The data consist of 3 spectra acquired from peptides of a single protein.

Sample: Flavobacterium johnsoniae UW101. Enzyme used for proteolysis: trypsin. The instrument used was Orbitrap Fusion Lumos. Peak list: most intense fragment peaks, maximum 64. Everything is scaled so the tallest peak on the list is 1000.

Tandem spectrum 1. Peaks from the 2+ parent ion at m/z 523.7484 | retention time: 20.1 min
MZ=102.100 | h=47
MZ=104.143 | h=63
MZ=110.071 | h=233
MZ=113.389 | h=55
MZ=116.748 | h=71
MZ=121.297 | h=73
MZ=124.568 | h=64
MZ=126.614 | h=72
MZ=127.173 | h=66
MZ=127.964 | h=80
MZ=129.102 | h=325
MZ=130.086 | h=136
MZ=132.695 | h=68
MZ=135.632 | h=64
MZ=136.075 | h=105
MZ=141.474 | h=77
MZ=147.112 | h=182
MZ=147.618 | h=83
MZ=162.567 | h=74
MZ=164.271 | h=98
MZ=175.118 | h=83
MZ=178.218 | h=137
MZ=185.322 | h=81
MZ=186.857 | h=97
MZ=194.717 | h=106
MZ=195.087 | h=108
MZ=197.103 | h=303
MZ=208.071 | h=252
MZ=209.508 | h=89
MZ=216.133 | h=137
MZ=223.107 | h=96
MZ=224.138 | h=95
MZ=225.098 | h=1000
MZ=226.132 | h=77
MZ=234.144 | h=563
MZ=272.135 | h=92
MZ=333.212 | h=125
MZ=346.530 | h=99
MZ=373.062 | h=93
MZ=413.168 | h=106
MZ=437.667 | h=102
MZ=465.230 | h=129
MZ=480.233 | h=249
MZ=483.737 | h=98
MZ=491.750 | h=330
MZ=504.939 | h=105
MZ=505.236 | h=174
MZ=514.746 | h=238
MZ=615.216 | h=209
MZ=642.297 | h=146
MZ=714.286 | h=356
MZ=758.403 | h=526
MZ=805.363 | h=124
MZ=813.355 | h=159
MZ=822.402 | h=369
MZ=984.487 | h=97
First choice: SHNEM[Oxidation]VVSK
Certainty: secure
Annotation:
y(1) +K	147.112
y(2) +S	234.144
y(3) +V	333.212
y(7)	822.402
y(8)^2+ +H	480.233
b(2) +SH	225.098
b(5) +NEM[Oxidation]	615.216
b(6) +V	714.286
b(7) +V	813.355
y(1)-H2O	129.102
y(1)-NH3	130.086
y(2)-H2O	216.133
y(7)-CH4SO	758.403
a(2)	197.103
parent-CH4SO^2+	491.750
parent-H2O^2+	514.746
H immonium	110.071

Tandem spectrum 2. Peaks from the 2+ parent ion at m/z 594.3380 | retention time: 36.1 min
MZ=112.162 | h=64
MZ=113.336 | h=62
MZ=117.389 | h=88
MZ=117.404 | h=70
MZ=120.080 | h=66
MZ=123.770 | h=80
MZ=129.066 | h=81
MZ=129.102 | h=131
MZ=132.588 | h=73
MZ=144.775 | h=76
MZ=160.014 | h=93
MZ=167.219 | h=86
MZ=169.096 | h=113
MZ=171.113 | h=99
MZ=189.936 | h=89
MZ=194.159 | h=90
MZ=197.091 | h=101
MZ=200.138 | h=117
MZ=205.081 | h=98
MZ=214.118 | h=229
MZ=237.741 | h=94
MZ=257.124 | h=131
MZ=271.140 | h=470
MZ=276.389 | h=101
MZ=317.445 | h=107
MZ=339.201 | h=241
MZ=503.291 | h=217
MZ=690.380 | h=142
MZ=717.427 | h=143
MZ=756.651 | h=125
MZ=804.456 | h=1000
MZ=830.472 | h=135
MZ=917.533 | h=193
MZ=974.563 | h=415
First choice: VNGISTILQSR
Certainty: secure
Annotation:
y(4)	503.291
y(6) +TI	717.427
y(7) +S	804.456
y(8) +I	917.533
y(9) +G	974.563
b(2) +VN	214.118
b(3) +G	271.140
b(2)-NH3	197.091
internal-GI	171.113

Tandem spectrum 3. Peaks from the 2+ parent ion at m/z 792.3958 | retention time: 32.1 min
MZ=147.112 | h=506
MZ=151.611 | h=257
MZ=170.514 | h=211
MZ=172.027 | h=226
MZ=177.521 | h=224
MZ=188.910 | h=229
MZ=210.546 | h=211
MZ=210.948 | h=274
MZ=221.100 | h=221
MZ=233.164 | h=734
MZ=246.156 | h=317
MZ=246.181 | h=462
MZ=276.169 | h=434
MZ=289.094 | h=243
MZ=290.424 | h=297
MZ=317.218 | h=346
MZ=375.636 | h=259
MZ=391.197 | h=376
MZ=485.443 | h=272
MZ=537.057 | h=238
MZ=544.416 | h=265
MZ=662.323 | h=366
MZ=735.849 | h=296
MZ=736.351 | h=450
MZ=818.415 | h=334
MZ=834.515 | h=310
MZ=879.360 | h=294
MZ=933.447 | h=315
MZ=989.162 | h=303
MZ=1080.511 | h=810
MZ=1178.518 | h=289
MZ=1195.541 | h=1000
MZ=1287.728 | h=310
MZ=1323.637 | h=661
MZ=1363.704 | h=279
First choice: IFKDFDNQMQAVK
Certainty: secure
Annotation:
y(1) +K	147.112
y(2) +V	246.181
y(3) +A	317.218
y(7)	818.415
y(8) +D	933.447
y(9) +F	1080.511
y(10) +D	1195.541
y(11) +K	1323.637
y(11)^2+	662.323
y(12)^2+ +F	735.849
y(10)-NH3	1178.518
a(2)	233.164
internal-FK	276.169
internal-FKD	391.197
y(12)^2+ isotope	736.351

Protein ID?
non-specific protein-tyrosine kinase (wzc, A5FN22).

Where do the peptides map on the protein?
VNGISTILQSR (87-97), SHNEMVVSK (98-106), IFKDFDNQMQAVK (404-416).

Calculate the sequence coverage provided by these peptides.
Coverage: 33 of 815 residues, 4%.